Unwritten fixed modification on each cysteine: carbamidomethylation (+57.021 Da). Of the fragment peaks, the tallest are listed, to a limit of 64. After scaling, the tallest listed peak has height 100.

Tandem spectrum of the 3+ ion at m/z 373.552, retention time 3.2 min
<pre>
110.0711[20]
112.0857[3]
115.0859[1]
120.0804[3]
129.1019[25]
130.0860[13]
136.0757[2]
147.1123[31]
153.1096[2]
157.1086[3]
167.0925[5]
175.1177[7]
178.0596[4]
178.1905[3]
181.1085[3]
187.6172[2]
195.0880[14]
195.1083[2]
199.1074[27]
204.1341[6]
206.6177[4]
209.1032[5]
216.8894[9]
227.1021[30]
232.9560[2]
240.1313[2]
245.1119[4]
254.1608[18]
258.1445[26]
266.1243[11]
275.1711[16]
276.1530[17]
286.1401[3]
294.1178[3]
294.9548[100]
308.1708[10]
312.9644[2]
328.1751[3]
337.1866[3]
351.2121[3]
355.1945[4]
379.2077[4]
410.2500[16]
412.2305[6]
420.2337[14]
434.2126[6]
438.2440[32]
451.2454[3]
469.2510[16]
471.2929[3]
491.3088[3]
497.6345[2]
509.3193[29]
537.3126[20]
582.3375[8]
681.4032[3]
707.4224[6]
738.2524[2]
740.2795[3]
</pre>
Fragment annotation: y1 = 147.1123; y2 = 204.1341; y3 = 275.1711; y4 = 412.2305; y4^2 = 206.6177; y5 = 469.2510; y6 = 582.3375; y7 = 681.4032; b2 = 254.1608; b3 = 351.2121; b4 = 438.2440; b5 = 537.3126; b7 = 707.4224; y1-H2O = 129.1019; y1-NH3 = 130.0860; y3-NH3 = 258.1445; b4-H2O = 420.2337; a4 = 410.2500; a5 = 509.3193; int(GHA) = 266.1243; int(LGH) = 308.1708; int(LGHA) = 379.2077; imm. H = 110.0711; imm. R-NH3 = 112.0857
Potential peptides:
#1 RPPSVLGHAGK	0.99
Modified residues: none; Bonds covered: 9 of 10; Precursor neutral mass: 1117.634 Da; Order taken from the database: R1-P2

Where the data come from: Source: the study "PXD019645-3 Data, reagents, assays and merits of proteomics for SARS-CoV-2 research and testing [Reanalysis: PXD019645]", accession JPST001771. The proteins had been digested by trypsin. Tandem mass spectra were obtained on Orbitrap Fusion Lumos.